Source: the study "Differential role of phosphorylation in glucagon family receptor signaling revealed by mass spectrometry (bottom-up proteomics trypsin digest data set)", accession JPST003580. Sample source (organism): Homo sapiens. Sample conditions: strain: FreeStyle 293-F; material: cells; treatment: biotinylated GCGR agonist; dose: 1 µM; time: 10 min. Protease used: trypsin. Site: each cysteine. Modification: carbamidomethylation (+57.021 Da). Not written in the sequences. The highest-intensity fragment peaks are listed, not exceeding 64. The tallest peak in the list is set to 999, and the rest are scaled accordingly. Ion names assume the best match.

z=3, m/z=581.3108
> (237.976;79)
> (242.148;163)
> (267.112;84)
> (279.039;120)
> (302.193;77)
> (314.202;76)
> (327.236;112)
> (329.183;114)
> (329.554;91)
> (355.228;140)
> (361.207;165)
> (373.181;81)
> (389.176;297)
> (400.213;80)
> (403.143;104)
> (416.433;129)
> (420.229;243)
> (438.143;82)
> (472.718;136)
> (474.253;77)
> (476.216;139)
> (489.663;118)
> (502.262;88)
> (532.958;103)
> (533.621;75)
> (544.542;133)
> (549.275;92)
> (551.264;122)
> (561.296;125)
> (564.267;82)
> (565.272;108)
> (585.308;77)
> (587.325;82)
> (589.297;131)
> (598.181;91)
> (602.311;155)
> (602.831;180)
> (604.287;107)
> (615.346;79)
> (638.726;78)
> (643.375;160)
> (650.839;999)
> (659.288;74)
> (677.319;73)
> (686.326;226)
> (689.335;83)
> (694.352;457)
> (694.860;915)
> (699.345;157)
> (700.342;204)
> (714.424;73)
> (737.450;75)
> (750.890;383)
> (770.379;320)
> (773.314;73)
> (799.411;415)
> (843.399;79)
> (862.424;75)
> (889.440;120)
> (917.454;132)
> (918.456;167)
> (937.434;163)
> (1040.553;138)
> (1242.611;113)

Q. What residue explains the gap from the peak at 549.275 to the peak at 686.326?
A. The spacing of 137.051 matches histidine (H), whose residue mass is 137.059.

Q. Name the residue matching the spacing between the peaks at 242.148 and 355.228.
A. The gap is 113.080, which matches leucine or isoleucine (L/I), residue mass 113.084.

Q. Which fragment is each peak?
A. y3 +CLK (420.229); y4 +E (549.275); y5 +H (686.326); y6 +L (799.411); y6 2+ (400.213); y8 +QI (1040.553); y9 2+ +Y (602.311); y10 2+ +P (650.839); y11 2+ +S (694.352); y12 2+ +L (750.890); b3 +AGL (242.148); b4 +L (355.228); a4 (327.236); int. SPYQ (476.216); int. PYQI (502.262); int. PYQIL (615.346)

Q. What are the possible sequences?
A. AGLLSPYQILHECLK - 0.99

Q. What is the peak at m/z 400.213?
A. m/z 400.213: y6 2+, the last 6 residues (LHECLK), charge 2+.